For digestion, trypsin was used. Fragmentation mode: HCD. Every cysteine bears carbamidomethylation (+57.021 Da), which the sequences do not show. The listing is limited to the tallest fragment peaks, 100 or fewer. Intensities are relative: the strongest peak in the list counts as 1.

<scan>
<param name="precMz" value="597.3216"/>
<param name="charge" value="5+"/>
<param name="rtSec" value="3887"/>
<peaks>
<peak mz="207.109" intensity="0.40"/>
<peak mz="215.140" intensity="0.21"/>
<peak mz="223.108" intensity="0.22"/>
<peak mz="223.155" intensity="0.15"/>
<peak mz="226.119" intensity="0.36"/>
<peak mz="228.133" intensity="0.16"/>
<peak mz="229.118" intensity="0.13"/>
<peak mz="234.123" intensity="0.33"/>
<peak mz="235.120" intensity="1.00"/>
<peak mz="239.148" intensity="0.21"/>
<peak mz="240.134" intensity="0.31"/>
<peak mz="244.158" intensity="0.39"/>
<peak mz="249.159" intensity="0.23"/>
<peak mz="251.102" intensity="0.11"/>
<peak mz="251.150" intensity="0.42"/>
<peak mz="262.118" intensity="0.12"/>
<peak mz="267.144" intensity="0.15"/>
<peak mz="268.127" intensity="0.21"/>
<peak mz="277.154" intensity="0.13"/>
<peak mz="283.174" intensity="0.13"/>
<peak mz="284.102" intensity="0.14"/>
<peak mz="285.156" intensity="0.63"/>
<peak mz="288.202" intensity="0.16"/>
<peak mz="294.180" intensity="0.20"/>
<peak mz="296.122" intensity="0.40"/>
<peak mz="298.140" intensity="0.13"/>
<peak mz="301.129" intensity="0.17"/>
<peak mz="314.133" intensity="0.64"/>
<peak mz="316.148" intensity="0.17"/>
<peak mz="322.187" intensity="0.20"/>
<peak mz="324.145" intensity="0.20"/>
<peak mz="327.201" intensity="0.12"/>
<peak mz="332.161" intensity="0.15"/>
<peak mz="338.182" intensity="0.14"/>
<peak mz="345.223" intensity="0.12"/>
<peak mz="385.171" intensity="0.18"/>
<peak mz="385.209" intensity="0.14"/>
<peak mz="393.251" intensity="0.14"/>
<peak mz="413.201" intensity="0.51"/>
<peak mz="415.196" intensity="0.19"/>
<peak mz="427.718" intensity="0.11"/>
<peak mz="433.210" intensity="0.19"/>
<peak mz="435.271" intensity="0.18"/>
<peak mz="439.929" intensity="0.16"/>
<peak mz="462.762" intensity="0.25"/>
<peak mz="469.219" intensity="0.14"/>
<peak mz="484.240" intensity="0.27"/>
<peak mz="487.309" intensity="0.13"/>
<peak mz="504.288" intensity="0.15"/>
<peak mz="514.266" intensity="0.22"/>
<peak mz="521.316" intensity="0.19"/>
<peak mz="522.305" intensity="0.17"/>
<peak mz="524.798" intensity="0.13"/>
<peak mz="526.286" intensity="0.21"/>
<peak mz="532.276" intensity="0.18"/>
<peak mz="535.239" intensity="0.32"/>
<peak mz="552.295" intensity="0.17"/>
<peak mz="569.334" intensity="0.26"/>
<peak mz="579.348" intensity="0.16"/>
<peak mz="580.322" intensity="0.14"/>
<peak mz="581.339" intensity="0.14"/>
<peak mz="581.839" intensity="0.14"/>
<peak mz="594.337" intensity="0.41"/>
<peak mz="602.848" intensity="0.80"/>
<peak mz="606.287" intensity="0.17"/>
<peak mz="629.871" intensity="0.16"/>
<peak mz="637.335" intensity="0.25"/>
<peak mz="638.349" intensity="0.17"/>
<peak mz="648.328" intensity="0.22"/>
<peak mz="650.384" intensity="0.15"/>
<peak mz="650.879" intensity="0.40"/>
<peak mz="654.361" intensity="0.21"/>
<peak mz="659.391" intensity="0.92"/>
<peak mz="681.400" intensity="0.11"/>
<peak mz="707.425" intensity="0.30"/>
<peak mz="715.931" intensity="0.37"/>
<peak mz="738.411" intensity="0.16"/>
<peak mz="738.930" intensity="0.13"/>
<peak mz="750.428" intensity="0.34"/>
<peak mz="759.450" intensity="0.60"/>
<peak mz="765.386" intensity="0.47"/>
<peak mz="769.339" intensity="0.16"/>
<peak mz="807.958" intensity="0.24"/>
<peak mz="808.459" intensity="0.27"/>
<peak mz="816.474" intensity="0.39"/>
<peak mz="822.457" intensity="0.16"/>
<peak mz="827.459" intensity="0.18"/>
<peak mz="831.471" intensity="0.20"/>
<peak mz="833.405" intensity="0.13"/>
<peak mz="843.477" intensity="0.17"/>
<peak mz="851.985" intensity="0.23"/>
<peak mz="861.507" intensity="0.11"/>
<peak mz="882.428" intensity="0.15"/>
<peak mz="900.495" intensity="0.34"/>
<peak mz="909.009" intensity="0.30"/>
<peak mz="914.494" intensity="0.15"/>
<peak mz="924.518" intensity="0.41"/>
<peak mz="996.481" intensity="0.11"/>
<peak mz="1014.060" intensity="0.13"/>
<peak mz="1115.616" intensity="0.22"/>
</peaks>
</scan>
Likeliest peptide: NGIYAPHWNINANSLLYVIRGEGRVR (90%)
Modifications: none
Calculated monoisotopic mass: 2981.5736 Da
Error: -0.7 ppm
Bond coverage: 11 of 25
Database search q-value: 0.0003
Observed mass: 2981.572 Da
Residues the ladder does not order: N1-I3, Y4-H7, W8-I10, V18-E22, G23-R26
Marked peaks: 244.158 (y4²⁺) | 267.144 (b3-H2O) | 268.127 (b3-NH3) | 285.156 (b3) | 332.161 (int(YAP)) | 439.929 (y11³⁺) | 469.219 (int(YAPH)) | 487.309 (y4) | 521.316 (y9²⁺) | 535.239 (int(PHWN)) | 594.337 (y10-NH3²⁺) | 602.848 (y10²⁺) | 648.328 (int(PHWNI)) | 650.384 (y11-H2O²⁺) | 650.879 (y11-NH3²⁺) | 659.391 (y11²⁺) | 707.425 (y12-NH3²⁺) | 715.931 (y12²⁺) | 759.450 (y13²⁺) | 807.958 (y14-NH3²⁺) | 808.459 (y14-NH3²⁺ M+1) | 816.474 (y14²⁺) | 833.405 (b15²⁺) | 843.477 (y15-NH3²⁺) | 851.985 (y15²⁺) | 900.495 (y16-NH3²⁺) | 909.009 (y16²⁺) | 1014.060 (y18-NH3²⁺) | 1115.616 (y19²⁺)